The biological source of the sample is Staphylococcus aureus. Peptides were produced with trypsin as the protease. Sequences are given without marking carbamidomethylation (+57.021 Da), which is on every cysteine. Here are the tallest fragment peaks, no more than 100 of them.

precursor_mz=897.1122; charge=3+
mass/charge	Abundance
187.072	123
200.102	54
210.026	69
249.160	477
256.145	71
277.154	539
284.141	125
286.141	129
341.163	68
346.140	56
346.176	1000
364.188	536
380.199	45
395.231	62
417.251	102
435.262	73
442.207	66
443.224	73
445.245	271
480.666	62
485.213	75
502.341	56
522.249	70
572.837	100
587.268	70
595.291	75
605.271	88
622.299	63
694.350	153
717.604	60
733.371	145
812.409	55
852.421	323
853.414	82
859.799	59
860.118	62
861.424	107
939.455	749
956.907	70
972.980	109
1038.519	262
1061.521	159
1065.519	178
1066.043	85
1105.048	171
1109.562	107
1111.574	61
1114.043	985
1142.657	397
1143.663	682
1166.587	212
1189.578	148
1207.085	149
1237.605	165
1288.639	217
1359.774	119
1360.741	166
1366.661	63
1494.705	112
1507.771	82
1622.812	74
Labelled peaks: 200.102 [int. AGA] | 249.160 [a2] | 256.145 [int. PW-CO] | 277.154 [b2] | 284.141 [int. PW] | 341.163 [int. PWG] | 346.176 [b3-H2O] | 364.188 [b3] | 395.231 [y3] | 442.207 [int. PWGT] | 445.245 [b4-H2O] | 605.271 [int. PWGTY] | 694.350 [y6] | 733.371 [int. PWGTYK] | 852.421 [y8] | 939.455 [y9] | 1038.519 [y10] | 1065.519 [y20(2+)] | 1105.048 [y21-H2O(2+)] | 1109.562 [y11] | 1114.043 [y21(2+)] | 1166.587 [y12] | 1189.578 [b23-H2O(2+)] | 1207.085 [y23(2+)] | 1237.605 [y13] | 1288.639 [y24(2+)] | 1366.661 [y14] | 1494.705 [y15] | 1622.812 [y16]
Likeliest peptide: LYSVPWGTYKQEAGAVSGTGNQTFK
Match confidence: 0.99
Competing matches: none close
Mass error: -1.3 ppm
Intensity explained: 68%
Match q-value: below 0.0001
Order taken from the database: W6-Y9, G18-T19, G20-Q22, T23-K25